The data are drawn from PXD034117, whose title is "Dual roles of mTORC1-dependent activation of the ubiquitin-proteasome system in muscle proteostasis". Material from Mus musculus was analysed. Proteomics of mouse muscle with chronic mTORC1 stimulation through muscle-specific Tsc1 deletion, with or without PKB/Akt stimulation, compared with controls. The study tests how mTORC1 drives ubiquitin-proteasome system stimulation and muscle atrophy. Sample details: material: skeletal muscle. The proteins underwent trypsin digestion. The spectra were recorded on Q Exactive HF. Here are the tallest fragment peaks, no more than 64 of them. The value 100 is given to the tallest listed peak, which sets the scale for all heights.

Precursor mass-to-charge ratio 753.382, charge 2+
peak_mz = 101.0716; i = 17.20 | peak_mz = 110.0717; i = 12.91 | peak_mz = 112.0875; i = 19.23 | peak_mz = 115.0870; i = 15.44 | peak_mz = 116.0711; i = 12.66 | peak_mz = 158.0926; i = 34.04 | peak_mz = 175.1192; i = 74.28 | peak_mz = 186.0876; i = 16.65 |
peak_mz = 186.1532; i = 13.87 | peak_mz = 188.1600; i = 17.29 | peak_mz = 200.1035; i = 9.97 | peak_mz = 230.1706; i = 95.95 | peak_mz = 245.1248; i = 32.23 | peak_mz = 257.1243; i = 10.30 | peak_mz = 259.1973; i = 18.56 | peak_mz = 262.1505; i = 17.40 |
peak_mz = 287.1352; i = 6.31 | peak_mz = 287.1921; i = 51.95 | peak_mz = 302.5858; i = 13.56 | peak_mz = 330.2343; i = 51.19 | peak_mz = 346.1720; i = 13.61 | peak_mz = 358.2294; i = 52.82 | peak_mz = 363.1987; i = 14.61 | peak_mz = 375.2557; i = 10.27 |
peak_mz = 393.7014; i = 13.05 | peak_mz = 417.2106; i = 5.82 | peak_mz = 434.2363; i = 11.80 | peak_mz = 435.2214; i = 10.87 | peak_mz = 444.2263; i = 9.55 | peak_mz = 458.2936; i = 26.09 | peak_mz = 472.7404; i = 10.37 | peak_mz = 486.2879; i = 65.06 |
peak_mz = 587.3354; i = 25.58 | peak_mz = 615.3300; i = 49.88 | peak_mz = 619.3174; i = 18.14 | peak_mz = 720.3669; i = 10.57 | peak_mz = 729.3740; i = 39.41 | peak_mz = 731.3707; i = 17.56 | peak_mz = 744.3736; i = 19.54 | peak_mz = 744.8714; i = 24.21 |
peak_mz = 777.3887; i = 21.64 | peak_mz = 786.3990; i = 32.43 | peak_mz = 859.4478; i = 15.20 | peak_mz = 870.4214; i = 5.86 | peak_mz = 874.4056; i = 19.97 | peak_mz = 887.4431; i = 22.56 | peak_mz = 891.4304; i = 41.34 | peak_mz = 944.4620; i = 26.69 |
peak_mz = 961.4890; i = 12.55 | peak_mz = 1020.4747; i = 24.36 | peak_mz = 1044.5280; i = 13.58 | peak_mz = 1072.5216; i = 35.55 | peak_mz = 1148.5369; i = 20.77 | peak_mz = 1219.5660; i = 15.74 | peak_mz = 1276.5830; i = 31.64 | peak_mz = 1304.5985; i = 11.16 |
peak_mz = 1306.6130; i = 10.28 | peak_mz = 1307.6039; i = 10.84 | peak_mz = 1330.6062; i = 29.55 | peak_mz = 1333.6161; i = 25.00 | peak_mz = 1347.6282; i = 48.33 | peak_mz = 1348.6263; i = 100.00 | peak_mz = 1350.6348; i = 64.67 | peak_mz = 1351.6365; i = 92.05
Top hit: (+229.16)-GAQENGTGQATSR
Reliability: 99%
Could also be: none in contention
Modifications: a TMT 6/10/11-plex tag on the N-terminus | Monoisotopic mass: 1504.7433 Da | Explained intensity: 66% | Bond coverage: 12 of 12 | From protein: Hematopoietic progenitor cell antigen CD34 (Cd34, Q64314) | Species: Mus musculus | Residues the ladder does not order: none
Labelled peaks: imm Q = 101.0716 | imm R-NH3 = 112.0875 | y1-NH3 = 158.0926 | y1 = 175.1192 | int. GQ = 186.0876 | int. AQ = 200.1035 | intact tag = 230.1706 | y2-NH3 = 245.1248 | int. GQA = 257.1243 | a1 = 259.1973 | y2 = 262.1505 | int. TGQ = 287.1352 | b1 = 287.1921 | a2 = 330.2343 | y3-NH3 = 346.1720 | b2 = 358.2294 | y3 = 363.1987 | y4-NH3 = 417.2106 | y4 = 434.2363 | a3 = 458.2936 | b3 = 486.2879 | a4 = 587.3354 | b4 = 615.3300 | y6 = 619.3174 | y7 = 720.3669 | b5 = 729.3740 | parent-H2O^2 = 744.3736 | parent-NH3^2 = 744.8714 | y8 = 777.3887 | b6 = 786.3990 | a7 = 859.4478 | b7-NH3 = 870.4214 | y9-NH3 = 874.4056 | b7 = 887.4431 | y9 = 891.4304 | b8 = 944.4620 | y10 = 1020.4747 | a9 = 1044.5280 | b9 = 1072.5216 | y11 = 1148.5369 | y12 = 1219.5660